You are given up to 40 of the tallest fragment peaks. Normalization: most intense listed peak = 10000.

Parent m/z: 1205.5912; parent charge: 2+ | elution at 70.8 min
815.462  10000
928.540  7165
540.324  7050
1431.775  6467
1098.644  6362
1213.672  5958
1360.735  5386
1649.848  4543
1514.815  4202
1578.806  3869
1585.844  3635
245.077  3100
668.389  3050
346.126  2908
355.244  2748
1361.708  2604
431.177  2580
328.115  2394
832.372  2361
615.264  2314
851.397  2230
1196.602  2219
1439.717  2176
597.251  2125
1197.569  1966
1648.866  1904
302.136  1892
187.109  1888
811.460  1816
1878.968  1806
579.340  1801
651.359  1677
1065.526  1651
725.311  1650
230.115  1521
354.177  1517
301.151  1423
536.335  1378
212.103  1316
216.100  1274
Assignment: SVDETTQAM(ox)AFDGIIFQGQSLK(+8) (99%)
Mods: oxidation on M9 and a heavy SILAC label on K22
Calculated mass: 2409.1613 Da
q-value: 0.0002
From protein: Splicing factor U2AF 65 kDa subunit (U2AF2, P26368)
Observed mass: 2409.168 Da
Order taken from the database: S1-V2, T6-Q7, G13-I14, G18-Q19, S20-K22
Ions assigned:
355.244  y3
540.324  y5
668.389  y6
815.462  y7
928.540  y8
1098.644  y10
1213.672  y11
1360.735  y12
1431.775  y13
1578.806  y14
1649.848  y15
1878.968  y17
187.109  b2
302.136  b3
431.177  b4
832.372  b8
651.359  y6-NH3
1514.815  y14-CH4SO
1585.844  y15-CH4SO
615.264  b6-H2O
1196.602  precursor-H2O^2
212.103  int. TQ-H2O
216.100  int. QS
230.115  int. TQ
245.077  int. DE
301.151  int. TQA
328.115  int. DET-H2O
346.126  int. DET

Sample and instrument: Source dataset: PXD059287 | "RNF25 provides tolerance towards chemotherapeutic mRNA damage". Taxonomy: Homo sapiens. Sample details: strain: HAP1; material: cells; dose: 5 µM; time: 4 hours; extract: diGly (ubiquitin remnant) peptide enrichment. For digestion, trypsin was used. Spectra were recorded on Q Exactive Plus using HCD fragmentation.